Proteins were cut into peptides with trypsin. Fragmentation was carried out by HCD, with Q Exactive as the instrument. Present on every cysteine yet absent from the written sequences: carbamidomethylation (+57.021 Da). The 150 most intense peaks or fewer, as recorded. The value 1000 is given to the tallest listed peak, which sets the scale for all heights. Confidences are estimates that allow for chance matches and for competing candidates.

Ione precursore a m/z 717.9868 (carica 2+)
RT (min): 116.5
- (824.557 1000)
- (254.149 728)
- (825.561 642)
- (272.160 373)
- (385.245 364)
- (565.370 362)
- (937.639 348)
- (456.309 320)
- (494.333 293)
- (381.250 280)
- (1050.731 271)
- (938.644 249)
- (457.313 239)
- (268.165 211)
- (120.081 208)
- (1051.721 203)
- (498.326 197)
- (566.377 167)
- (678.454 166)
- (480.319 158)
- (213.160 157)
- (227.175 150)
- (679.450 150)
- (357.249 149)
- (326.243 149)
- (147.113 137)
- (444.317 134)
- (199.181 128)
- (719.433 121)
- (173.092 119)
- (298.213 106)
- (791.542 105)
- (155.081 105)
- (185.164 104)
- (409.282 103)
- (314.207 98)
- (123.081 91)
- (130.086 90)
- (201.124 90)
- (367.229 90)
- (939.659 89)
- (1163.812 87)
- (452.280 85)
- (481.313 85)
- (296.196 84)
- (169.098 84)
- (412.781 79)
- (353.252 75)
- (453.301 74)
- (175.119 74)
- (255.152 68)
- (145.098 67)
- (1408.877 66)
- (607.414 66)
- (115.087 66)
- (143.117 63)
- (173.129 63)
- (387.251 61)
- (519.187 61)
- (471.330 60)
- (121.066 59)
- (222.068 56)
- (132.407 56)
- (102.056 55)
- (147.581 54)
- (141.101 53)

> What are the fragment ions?
- 147.113: y1
- 444.317: y4
- 824.557: y8
- 412.781: y8 2+
- 937.639: y9
- 1050.731: y10
- 1163.812: y11
- 173.092: b2
- 272.160: b3
- 385.245: b4
- 498.326: b5
- 130.086: y1-NH3
- 314.207: y3-NH3
- 155.081: b2-H2O
- 254.149: b3-H2O
- 367.229: b4-H2O
- 480.319: b5-H2O
- 145.098: a2
- 357.249: a4
- 141.101: int PA-CO
- 169.098: int PA
- 173.129: int TV-CO
- 185.164: int VL-CO
- 199.181: int LL-CO
- 201.124: int TV
- 213.160: int VL
- 227.175: int LL
- 268.165: int PAV
- 298.213: int IIA
- 326.243: int VLL
- 381.250: int LPAV
- 494.333: int PAVII
- 565.370: int PAVIIA
- 255.152: b3-H2O isotope
- 566.377: int PAVIIA isotope
- 825.561: y8 isotope
- 938.644: y9 isotope

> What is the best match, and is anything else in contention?
ATVLLLPAVIIAIK
Certainty: 99%

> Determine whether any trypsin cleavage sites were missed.
There are none.

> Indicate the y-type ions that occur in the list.
y1, y4, y8, y9, y10 and y11.

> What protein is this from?
Prominin-1 (Prom1, O54990), residues 803 to 816.

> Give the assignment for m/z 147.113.
Identity of m/z 147.113: y1 - the last residue (K), charge 1+.